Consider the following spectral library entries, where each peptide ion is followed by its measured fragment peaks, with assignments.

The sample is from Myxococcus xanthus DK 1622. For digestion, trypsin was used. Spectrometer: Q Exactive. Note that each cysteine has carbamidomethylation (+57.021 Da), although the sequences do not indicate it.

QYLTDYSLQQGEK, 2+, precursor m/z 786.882
1299.705,"80"
1281.638,"395" [y11]
1258.586,"192"
1168.545,"615" [y10]
1096.537,"72"
1095.520,"188"
1067.498,"405" [y9]
994.478,"108"
967.470,"274"
961.533,"89"
952.472,"583" [y8]
935.473,"78"
891.990,"76"
859.478,"72"
789.411,"461" [y7]
778.371,"350" [precursor-NH3++]
777.876,"316" [precursor-H2O++]
769.386,"238"
739.353,"100"
702.376,"252" [y6]
603.278,"245" [b5-H2O]
589.297,"211" [y5]
586.251,"96"
572.269,"206" [y5-NH3]
571.280,"81" [y5-H2O]
489.233,"176" [b4-NH3]
485.305,"79"
478.230,"100"
471.224,"118"
461.239,"413" [y4]
444.209,"200" [y4-NH3]
405.215,"279" [b3]
388.185,"340" [b3-NH3]
387.202,"166" [b3-H2O]
333.176,"246" [y3]
315.165,"247" [y3-H2O]
297.156,"115"
294.181,"87"
292.129,"584" [b2]
286.138,"172"
275.101,"113" [b2-NH3]
274.213,"999"
274.117,"420" [b2-H2O]
264.135,"966" [a2]
247.108,"684"
246.156,"454"
246.124,"385"
229.118,"484"
215.139,"98" [LT internal]
201.124,"690" [SL internal]
197.128,"163" [LT-H2O internal]
186.124,"401"
175.119,"304"
171.112,"70"
161.128,"191"
147.113,"374" [y1]
143.118,"272"
141.102,"84"
136.076,"405" [immonium Y]
133.043,"96"
130.086,"260" [y1-NH3]
129.103,"821" [y1-H2O]
120.081,"84"
110.072,"199"
Confidence: high